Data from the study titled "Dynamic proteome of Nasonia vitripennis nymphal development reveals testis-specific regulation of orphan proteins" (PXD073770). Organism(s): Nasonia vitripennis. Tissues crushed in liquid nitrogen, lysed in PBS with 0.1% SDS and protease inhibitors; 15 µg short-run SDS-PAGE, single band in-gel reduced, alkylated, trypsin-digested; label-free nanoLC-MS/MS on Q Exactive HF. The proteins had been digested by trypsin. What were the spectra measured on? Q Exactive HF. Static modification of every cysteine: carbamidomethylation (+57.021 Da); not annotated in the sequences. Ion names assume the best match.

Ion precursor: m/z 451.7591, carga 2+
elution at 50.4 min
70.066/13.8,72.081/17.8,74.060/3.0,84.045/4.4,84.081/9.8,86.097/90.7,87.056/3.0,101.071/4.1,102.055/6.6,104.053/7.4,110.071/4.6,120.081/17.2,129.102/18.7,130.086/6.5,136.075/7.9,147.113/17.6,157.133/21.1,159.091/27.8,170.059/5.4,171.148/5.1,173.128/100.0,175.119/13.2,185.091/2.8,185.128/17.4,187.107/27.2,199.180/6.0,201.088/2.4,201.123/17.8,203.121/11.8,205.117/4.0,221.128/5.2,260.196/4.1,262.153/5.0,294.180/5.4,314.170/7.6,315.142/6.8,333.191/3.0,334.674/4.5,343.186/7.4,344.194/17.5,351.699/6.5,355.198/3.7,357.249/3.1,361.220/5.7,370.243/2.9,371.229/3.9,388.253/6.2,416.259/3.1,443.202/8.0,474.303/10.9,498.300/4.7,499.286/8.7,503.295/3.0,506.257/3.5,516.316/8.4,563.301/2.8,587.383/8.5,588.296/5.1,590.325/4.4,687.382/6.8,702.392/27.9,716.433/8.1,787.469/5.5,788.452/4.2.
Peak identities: y1 147.113, y2 260.196, y3 388.253, y4 516.316, y5 702.392, y5++ 351.699, b2 201.123, y1-H2O 129.102, y1-NH3 130.086, y3-H2O 370.243, y3-NH3 371.229, y4-H2O 498.300, y4-NH3 499.286, y5-NH3++ 343.186, a2 173.128, WQQ internal 443.202, immonium Q-NH3 84.045, immonium K-NH3 84.081, immonium L/I 86.097, immonium Q 101.071, immonium W 159.091
Sequences that fit:
* SLWQQIK (99%)
Mods: none; Elemental formula: C42H67N11O11; Matched intensity: 54%; Precursor neutral mass: 901.504 Da; Order not fixed by the main ion series: S1-L2